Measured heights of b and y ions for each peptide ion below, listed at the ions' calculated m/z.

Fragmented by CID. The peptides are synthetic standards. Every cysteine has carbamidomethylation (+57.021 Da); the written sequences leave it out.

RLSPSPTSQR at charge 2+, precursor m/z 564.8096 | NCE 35
175.12	20	y1
270.19	10	b2
303.18	10	y2
338.17	10	y6++
357.22	23	b3
386.70	10	y7++
390.21	7	y3
413.72	7	b8++
454.28	3	b4
491.26	10	y4
541.31	100	b5
588.31	17	y5
675.34	10	y6
739.41	30	b7
772.39	47	y7
826.44	23	b8
859.43	43	y8
954.50	43	b9
972.51	53	y9

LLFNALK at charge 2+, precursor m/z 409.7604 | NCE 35
147.11	1	y1
227.18	31	b2
374.24	2	b3
445.28	3	y4
559.32	2	b5
592.35	100	y5
672.41	2	b6
705.43	6	y6

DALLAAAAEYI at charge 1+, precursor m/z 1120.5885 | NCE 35
555.31	2	b6
626.35	8	b7
637.32	2	y6
697.39	12	b8
826.43	45	b9
989.49	100	b10

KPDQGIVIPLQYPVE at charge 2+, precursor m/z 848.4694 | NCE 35
341.18	4	b3
344.18	45	y3
469.24	1	b4
474.78	2	b9++
507.24	46	y4
526.26	1	b5
595.35	1	b11++
635.30	9	y5
639.35	16	b6
676.88	11	b12++
725.41	7	b13++
738.41	38	b7
748.39	2	y6
774.94	23	b14++
851.50	3	b8
948.55	3	b9
958.52	29	y8
1057.59	7	y9
1061.64	13	b10
1189.69	43	b11
1227.70	1	y11
1352.76	100	b12
1355.76	3	y12

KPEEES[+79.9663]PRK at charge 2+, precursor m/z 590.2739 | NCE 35
226.15	19	b2
242.62	2	b4++
303.21	1	y2
307.15	1	b5++
355.20	5	b3
390.64	4	b6++
400.27	100	y3
413.18	4	y6++
439.17	2	b7++
477.70	51	y7++
484.24	8	b4
517.22	13	b8++
526.23	35	y8++
567.27	36	y4
613.28	11	b5
696.31	3	y5
780.28	4	b6
825.35	5	y6
954.39	9	y7
1033.44	3	b8
1051.45	5	y8

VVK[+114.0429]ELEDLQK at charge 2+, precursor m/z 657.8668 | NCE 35
199.14	2	b2
275.17	2	y2
388.26	10	y3
441.28	19	b3
503.28	16	y4
558.80	100	y8++
570.32	5	b4
584.81	2	b9++
608.33	16	y9++
632.33	16	y5
683.41	6	b5
745.41	18	y6
812.45	8	b6
874.45	39	y7
927.48	8	b7
1040.56	6	b8
1116.59	13	y8
1168.62	12	b9

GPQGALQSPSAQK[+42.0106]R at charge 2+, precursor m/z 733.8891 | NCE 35
283.14	3	b3
340.16	1	b4
345.22	5	y2
411.20	7	b5
473.28	9	y3
524.28	22	b6
544.32	5	y4
631.35	4	y5
652.34	25	b7
656.85	6	y12++
705.38	5	y13++
728.40	65	y6
739.37	1	b8
815.44	100	y7
836.43	1	b9
923.46	3	b10
943.50	62	y8
994.50	5	b11
1056.58	39	y9
1122.55	4	b12
1127.62	7	y10
1184.64	19	y11
1292.66	6	b13
1312.70	2	y12

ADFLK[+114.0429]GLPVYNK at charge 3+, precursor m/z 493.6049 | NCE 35
187.07	1	b2
261.16	1	y2
310.67	62	y5++
334.14	9	b3
345.18	1	b5++
424.22	5	y3
430.24	77	b7++
447.22	18	b4
516.80	6	y8++
523.29	4	y4
528.30	2	b9++
573.34	2	y9++
620.34	100	y5
646.87	12	y10++
689.36	3	b5
746.38	6	b6
790.45	2	y7
859.47	16	b7

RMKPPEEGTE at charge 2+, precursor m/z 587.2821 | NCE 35
249.11	3	y2
288.15	9	b2
306.13	5	y3
370.20	9	b6++
416.24	100	b3
434.72	51	b7++
435.17	16	y4
443.71	8	y8++
463.23	15	b8++
509.23	33	y9++
513.30	55	b4
564.21	28	y5
610.35	5	b5
661.27	12	y6
739.39	53	b6
758.32	71	y7
868.43	10	b7
886.42	4	y8
925.46	7	b8

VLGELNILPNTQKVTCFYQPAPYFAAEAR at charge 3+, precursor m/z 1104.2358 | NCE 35
399.22	1	b4
446.24	2	y4
462.73	2	y8++
512.31	1	b5
517.27	2	y5
546.78	4	y10++
610.81	2	y11++
626.35	2	b6
664.34	2	y6
692.34	1	y12++
710.91	2	b13++
739.43	12	b7
765.87	1	y13++
810.97	1	b15++
827.40	2	y7
845.89	1	y14++
852.52	14	b8
890.98	1	b16++
924.46	20	y8
964.52	4	b17++
995.49	10	y9
1009.99	5	y17++
1046.05	16	b18++
1063.61	2	b10
1074.02	1	y18++
1092.55	92	y10
1158.61	2	b20++
1181.57	2	y20++
1194.12	2	b21++
1220.61	20	y11
1230.09	100	y21++
1242.65	1	b22++
1286.64	60	y22++
1292.72	2	b12
1324.18	2	b23++
1343.18	7	y23++
1383.67	10	y12
1397.72	2	b24++
1400.20	15	y24++
1420.82	2	b13
1433.24	2	b25++
1456.74	7	y25++
1468.75	2	b26++
1519.88	6	b14
1521.26	2	y26++
1530.74	3	y13
1549.77	3	y27++
1568.79	1	b28++
1620.93	3	b15
1690.77	3	y14
1780.96	1	b16
1791.82	1	y15
1928.03	2	b17

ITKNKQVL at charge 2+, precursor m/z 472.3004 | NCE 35
215.14	15	b2
229.14	5	b4++
231.17	16	y2
244.17	7	y4++
343.23	3	b3
357.22	11	b6++
359.23	17	y3
365.23	49	y6++
406.75	100	b7++
415.76	83	y7++
457.28	9	b4
487.32	3	y4
585.37	11	b5
601.37	26	y5
713.43	18	b6
729.46	31	y6
812.50	9	b7
830.51	10	y7

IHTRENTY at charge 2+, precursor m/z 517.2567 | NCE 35
182.08	1	y1
251.15	11	b2
283.13	1	y2
352.20	2	b3
426.72	16	b7++
460.71	16	y7++
508.30	100	b4
682.32	2	y5
751.38	3	b6
783.36	20	y6

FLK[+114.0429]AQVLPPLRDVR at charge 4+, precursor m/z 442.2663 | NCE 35
261.16	7	b2
274.19	22	y2
284.84	7	y7+++
287.67	2	b4++
322.53	9	y8+++
329.70	2	y5++
351.70	11	b5++
355.56	2	y9+++
378.23	7	y6++
398.24	3	y10+++
401.23	20	b6++
421.92	3	y11+++
426.76	100	y7++
457.78	17	b7++
483.30	33	y8++
498.29	1	b12+++
503.30	29	b3
532.83	30	y9++
540.33	3	y13+++
574.33	2	b4
596.86	3	y10++
702.39	5	b5
801.46	10	b6